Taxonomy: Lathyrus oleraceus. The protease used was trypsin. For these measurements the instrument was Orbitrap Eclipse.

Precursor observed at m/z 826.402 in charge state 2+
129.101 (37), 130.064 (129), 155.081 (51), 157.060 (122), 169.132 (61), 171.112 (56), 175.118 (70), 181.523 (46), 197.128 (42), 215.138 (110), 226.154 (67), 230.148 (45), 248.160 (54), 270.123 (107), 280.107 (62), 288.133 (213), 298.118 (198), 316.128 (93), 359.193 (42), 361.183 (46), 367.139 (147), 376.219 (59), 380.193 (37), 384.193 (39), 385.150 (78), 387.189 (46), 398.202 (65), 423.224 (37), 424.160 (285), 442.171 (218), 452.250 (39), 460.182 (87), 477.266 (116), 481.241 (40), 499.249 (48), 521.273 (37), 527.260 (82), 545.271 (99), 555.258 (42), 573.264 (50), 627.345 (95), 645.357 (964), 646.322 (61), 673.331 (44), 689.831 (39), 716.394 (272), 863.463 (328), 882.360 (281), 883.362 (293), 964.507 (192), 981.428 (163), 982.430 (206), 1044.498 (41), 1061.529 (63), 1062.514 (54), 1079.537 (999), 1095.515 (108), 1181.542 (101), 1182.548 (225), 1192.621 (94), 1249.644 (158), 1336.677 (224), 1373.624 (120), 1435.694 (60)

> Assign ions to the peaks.
y(2) 248.160
y(3) 376.219
y(4) 477.266
y(6) 645.357
y(7) 716.394
y(8) 863.463
y(9) 964.507
y(10) 1079.537
y(11) 1192.621
y(12) 1249.644
y(13) 1336.677
b(2) 316.128
b(4) 460.182
b(5) 573.264
y(1)-H2O 129.101
y(2)-H2O 230.148
y(3)-NH3 359.193
y(6)-H2O 627.345
y(10)-H2O 1061.529
y(10)-NH3 1062.514
b(2)-H2O 298.118
b(3)-H2O 385.150
b(4)-H2O 442.171
b(5)-H2O 555.258
a(2) 288.133
a(5) 545.271
internal GI 171.112
internal GIN[+0.9840]T 387.189
internal PATQ 398.202
internal PATQT 499.249

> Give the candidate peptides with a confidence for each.
EWSGIN[+0.9840]TFAPATQTK
ID confidence: 99%

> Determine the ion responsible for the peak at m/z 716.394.
m/z: 716.394 | Ion: y(7) | Description: the last 7 residues (APATQTK), charge 1+

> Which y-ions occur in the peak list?
y2, y3, y4, y6, y7, y8, y9, y10, y11, y12 and y13.

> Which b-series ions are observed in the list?
b2, b4 and b5.

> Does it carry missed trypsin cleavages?
No site was missed.